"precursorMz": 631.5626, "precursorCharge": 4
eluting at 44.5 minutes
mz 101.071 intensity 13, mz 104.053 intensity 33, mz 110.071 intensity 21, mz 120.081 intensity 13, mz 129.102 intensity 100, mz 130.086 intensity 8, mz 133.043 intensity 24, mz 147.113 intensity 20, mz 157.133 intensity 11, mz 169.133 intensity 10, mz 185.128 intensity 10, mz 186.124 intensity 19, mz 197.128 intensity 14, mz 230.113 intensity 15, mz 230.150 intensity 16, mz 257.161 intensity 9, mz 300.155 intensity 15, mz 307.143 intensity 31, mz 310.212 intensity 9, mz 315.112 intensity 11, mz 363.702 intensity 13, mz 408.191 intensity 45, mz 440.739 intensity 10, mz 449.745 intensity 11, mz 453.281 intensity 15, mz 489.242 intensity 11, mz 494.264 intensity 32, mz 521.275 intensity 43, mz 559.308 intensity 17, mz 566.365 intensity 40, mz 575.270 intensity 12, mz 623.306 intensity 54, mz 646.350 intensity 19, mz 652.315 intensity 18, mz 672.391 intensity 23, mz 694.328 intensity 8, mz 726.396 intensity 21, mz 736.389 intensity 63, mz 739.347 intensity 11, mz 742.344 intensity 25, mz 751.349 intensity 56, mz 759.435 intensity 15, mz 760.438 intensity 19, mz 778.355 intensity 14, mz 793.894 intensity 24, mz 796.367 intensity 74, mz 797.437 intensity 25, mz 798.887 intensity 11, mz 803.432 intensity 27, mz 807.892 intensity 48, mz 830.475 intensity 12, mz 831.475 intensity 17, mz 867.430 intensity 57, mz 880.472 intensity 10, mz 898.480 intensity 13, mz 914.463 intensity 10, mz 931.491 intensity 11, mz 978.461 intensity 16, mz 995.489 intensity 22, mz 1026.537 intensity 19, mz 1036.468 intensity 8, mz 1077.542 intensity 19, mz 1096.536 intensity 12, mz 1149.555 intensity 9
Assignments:
101.071 → imm. Q
104.053 → imm. M
110.071 → imm. H
129.102 → y1-H2O
130.086 → y1-NH3
133.043 → imm. C(cam)
147.113 → y1
230.150 → b2
307.143 → y2
408.191 → y3
521.275 → y4
575.270 → b5
652.315 → y5
694.328 → b12++
739.347 → y6
742.344 → b13-H2O++
751.349 → b13++
778.355 → y7-H2O
796.367 → y7
798.887 → b14-H2O++
807.892 → b14++
1036.468 → b9
First choice: TKTEDM(+15.99)VSQLHTNLLGSMLTC(+57.02)K
P(correct): 99%
Alternative assignments: nothing close
Precursor error: +1.4 ppm
Matched intensity: 44%
Bond coverage: 13 of 21
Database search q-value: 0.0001
From protein: 3-oxoacyl-[acyl-carrier-protein] reductase (CBR4, Q8N4T8)
Likely co-fragmented peptide: AGKPVIC(+57.02)ATQMLESM(+15.99)IK, charge 3, m/z 631.66; its peaks: b3 257.161, b5 453.281, y4 494.264, b6 566.365, y5 623.306, b7 726.396, y6 736.389, b8 797.437, y7 867.430, b9 898.480, y8 995.489, b10 1026.537, y9 1096.536

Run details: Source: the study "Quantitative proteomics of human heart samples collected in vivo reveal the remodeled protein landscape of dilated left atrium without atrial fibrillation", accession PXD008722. Material from Homo sapiens was analysed. Conditions of this sample: material: right atrium biopsy; clinical group: mitral valve regurgitation; fraction: 5. Digestion protease: trypsin. Setup: Q Exactive, HCD.